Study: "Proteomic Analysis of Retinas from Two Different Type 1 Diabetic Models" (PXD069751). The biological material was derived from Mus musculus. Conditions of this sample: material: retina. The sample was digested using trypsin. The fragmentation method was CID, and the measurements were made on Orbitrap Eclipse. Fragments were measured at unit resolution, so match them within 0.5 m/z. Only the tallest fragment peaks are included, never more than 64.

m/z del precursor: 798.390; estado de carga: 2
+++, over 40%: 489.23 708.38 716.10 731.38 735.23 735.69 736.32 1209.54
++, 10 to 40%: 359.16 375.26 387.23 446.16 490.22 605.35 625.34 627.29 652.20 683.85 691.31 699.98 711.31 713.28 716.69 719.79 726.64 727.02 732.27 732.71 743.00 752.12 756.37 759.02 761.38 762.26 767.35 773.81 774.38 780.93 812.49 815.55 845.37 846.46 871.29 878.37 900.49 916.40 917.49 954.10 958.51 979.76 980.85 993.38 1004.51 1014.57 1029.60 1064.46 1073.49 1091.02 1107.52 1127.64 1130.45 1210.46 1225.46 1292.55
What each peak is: no ion series assigned
Ranking: no peptide assigned
Neutral mass: 1594.765 Da